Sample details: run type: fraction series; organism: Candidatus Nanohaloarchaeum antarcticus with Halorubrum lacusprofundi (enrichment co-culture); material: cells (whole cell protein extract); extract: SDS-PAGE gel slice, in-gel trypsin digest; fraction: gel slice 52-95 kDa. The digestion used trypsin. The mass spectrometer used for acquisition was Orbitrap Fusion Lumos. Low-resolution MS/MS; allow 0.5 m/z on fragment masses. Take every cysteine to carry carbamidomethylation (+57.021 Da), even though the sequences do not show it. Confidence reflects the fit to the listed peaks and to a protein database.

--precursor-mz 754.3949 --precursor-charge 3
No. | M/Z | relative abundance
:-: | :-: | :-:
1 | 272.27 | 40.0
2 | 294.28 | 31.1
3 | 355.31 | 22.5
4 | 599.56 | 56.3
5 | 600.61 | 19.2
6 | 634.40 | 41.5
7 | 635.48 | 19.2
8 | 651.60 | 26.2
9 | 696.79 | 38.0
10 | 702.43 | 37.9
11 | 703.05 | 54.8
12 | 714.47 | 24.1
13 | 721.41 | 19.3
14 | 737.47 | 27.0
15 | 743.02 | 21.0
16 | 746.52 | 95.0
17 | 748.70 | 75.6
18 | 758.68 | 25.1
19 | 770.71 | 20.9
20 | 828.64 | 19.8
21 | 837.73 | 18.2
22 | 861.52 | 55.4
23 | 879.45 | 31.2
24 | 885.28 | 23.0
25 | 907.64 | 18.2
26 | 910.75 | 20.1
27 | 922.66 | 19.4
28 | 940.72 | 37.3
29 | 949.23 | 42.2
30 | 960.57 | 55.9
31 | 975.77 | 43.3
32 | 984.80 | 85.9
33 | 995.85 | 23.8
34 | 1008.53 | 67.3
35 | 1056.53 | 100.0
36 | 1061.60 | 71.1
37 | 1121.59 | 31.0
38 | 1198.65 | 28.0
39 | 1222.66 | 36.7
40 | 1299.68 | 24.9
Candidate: GVHAQIDKLTHTVDFPTEPR [very strong, 99%]
Formula: C100H157N29O31
Theoretical neutral mass: 2260.1600 Da
Explained intensity: 57%
Bond coverage: 14 of 19
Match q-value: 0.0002
Order taken from the database: G1-V2, K8-L9, P16-E18, P19-R20
Fragment matches:
272.27 → y2
599.56 → y5
746.52 → y6
861.52 → y7
960.57 → y8
1061.60 → y9
1198.65 → y10
1299.68 → y11
828.64 → y14²⁺
885.28 → y15²⁺
949.23 → y16²⁺
984.80 → y17²⁺
702.43 → y18³⁺
294.28 → b3
721.41 → b7
355.31 → b10³⁺
651.60 → b12²⁺
758.68 → b14²⁺
995.85 → b18²⁺
748.70 → parent-H2O³⁺
600.61 → y5 iso1